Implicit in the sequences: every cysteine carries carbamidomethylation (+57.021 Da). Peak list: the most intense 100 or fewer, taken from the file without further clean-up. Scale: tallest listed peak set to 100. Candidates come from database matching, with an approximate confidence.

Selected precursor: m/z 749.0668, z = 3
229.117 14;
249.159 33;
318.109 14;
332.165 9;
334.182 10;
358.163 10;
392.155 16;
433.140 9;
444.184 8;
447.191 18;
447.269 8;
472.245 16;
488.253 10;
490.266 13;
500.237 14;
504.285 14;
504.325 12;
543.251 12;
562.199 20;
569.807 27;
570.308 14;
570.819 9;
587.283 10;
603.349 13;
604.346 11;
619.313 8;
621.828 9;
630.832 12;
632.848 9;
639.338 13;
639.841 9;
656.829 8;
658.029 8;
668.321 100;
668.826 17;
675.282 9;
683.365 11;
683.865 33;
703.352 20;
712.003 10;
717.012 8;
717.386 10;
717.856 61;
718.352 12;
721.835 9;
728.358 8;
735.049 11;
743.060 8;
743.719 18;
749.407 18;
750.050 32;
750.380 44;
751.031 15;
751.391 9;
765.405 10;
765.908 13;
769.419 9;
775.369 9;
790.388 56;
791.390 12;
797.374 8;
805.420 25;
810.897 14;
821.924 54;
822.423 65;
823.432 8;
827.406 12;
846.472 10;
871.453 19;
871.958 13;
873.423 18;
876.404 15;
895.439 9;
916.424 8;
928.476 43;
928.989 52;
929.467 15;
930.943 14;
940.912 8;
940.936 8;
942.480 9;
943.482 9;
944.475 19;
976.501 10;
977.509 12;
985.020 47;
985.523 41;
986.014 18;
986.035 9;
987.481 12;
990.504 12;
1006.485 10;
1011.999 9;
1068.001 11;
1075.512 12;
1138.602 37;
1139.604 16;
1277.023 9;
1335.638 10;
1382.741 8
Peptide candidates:
#1 YLINVNYGGVPINHSPFNVK | good
Calculated monoisotopic mass: 2244.1691 Da; Precursor error: +4.2 ppm; Share of listed intensity explained: 24%; Bonds covered: 7 of 19; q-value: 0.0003; Precursor neutral mass: 2244.179 Da; Order not shown by the fragments: Y1-L2, G8-I12, N13-K20
Matched peaks:
- y8, 942.48
- y13²⁺, 683.37
- y15²⁺, 821.92
- y16²⁺, 871.45
- y17²⁺, 928.48
- y18²⁺, 985.02
- b4, 504.29
- b5, 603.35
- b6, 717.39
- y4-NH3, 490.27
- b9-H2O, 976.50
- a2, 249.16
- precursor-H2O³⁺, 743.06
- y15²⁺ isotope, 822.42
- y16²⁺ isotope, 871.96
- y8 isotope, 943.48
- y18²⁺ isotope, 985.52

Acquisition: Sample organism: Adineta vaga. Sample details: material: whole animal soluble protein extract. Enzyme: trypsin. The spectra were recorded on timsTOF Pro.